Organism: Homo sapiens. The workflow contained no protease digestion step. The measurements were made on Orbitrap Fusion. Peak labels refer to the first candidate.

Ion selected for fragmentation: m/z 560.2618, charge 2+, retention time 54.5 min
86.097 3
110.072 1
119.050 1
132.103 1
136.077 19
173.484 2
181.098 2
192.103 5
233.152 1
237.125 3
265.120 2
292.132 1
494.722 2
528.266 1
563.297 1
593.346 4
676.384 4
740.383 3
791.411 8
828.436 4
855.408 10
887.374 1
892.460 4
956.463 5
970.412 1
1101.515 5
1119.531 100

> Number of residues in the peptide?
9 residues.

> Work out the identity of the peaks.
immonium L/I	86.10
y1	132.10
immonium Y	136.08
y2	233.15
a2	237.13
b2	265.12
b8²⁺	494.72
p-CH4SO²⁺	528.27
y5	593.35
y6-CH4SO	676.38
y6	740.38
y7-CH4SO	791.41
y7	855.41
b7	887.37
y8-CH4SO	892.46
y8	956.46
b8-H2O	970.41
p	1119.53

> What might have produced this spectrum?
#1 YTDM(ox)GRFTI	0.99

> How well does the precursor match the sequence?
Error +2.1 ppm vs. calculated m/z 560.2606.

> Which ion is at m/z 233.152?
At m/z 233.152: y2, corresponding to the last 2 residues (TI), charge 1+.